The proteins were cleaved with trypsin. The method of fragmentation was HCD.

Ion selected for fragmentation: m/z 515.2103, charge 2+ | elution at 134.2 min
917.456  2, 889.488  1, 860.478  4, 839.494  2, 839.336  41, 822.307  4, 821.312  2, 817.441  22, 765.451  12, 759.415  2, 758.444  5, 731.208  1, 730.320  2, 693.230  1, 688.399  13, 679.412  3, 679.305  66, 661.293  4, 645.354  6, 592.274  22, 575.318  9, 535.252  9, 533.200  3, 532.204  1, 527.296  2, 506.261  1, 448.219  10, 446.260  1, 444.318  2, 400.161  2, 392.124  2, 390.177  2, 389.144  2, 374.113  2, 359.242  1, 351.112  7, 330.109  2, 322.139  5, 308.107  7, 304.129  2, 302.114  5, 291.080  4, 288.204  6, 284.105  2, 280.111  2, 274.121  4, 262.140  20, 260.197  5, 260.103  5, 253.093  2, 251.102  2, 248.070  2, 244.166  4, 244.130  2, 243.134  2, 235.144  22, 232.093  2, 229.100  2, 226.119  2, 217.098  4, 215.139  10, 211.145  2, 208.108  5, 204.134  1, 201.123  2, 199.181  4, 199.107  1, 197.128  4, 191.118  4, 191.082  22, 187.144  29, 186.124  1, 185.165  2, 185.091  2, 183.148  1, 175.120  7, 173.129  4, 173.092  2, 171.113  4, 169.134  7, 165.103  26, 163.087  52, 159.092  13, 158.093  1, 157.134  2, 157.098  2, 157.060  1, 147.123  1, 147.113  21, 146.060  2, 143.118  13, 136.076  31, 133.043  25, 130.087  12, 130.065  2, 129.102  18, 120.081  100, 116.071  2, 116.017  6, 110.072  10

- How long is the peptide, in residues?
  A total of 8 residues.

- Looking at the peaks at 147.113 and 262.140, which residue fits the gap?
  Observed difference: 115.027. Matching residue: aspartate (D). Residue mass: 115.027.

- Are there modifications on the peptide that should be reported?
  Yes. To report: carbamylation on the N-terminus and carbamidomethylation on C2.

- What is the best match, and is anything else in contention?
  [Carbamyl]-FC[Carbamidomethyl]SGSWDK
Estimated confidence: almost certain, 99%
Also possible: n/a

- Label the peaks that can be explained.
  y1 at 147.113; y2 at 262.140; y3 at 448.219; y4 at 535.252; y5 at 592.274; y6 at 679.305; y7 at 839.336; b1 at 191.082; b2 at 351.112; y1-18 at 129.102; y1-17 at 130.087; y2-18 at 244.130; y6-18 at 661.293; y7-17 at 822.307; a1 at 163.087; int SGS at 232.093; int C[Carbamidomethyl]S at 248.070; int SW at 274.121; int WD at 302.114; int SWD at 389.144; int C[Carbamidomethyl]SGS at 392.124; immonium F at 120.081; immonium C(cam) at 133.043; immonium W at 159.092